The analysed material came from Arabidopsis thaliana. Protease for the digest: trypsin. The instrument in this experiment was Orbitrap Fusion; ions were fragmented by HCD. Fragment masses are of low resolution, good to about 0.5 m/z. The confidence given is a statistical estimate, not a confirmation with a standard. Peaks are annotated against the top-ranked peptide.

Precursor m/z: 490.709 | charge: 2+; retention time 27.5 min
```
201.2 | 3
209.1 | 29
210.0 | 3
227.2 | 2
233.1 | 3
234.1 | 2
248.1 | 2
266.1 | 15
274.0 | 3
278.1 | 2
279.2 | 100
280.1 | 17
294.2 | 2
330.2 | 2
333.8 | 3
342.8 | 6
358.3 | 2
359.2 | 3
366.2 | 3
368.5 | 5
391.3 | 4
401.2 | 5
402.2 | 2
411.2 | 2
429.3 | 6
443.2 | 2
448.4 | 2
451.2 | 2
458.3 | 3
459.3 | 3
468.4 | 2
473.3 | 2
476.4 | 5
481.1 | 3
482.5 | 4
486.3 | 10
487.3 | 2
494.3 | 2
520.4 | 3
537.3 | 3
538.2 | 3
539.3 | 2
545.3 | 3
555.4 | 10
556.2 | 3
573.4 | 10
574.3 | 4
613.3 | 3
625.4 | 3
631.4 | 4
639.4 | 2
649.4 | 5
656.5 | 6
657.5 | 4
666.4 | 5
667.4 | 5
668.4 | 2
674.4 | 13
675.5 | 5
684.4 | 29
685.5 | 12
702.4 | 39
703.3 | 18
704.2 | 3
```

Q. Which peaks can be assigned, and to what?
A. 209.1 (b2); 266.1 (b3); 279.2 (y2); 429.3 (b4); 468.4 (b5-H2O); 486.3 (b5); 487.3 (b5 isotope); 555.4 (b6-H2O); 556.2 (b6-H2O isotope); 573.4 (b6); 574.3 (b6 isotope); 674.4 (a7); 684.4 (b7-H2O); 685.5 (b7-H2O isotope); 702.4 (b7); 703.3 (b7 isotope)

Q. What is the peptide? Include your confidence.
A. AHGYGSEPY
Match probability: 99%